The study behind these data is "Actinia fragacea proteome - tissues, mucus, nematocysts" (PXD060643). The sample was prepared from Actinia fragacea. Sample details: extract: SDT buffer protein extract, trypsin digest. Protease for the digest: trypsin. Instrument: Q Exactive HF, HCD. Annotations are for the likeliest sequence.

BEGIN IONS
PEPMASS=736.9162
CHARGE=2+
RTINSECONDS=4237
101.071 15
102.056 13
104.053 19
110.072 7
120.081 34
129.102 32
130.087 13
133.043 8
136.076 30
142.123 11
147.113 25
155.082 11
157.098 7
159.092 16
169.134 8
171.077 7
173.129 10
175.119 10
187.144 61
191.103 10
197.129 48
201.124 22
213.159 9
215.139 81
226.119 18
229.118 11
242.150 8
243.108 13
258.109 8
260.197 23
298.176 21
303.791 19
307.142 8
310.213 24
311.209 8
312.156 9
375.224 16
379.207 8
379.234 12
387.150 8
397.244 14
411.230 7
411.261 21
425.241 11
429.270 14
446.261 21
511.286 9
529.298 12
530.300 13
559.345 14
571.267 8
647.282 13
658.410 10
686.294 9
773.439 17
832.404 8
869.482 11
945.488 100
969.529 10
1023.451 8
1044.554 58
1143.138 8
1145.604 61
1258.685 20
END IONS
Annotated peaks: 147.113 (y(1)), 260.197 (y(2)), 375.224 (y(3)), 446.261 (y(4)), 559.345 (y(5)), 658.410 (y(6)), 773.439 (y(7)), 945.488 (y(9)), 1044.554 (y(10)), 1145.604 (y(11)), 1258.685 (y(12)), 215.139 (b(2)), 429.270 (b(4)), 129.102 (y(1)-H2O), 130.087 (y(1)-NH3), 197.129 (b(2)-H2O), 310.213 (b(3)-H2O), 411.261 (b(4)-H2O), 187.144 (a(2)), 157.098 (internal VG), 173.129 (internal TV-CO), 201.124 (internal TV), 213.159 (internal VL), 229.118 (internal DL), 387.150 (internal VGDD)
Peptide: ITITVGDDVLADLK
How sure: 0.99
Mods: none | Precursor error: +3.0 ppm | Matched intensity: 61% | Backbone bonds with an ion: 11 of 13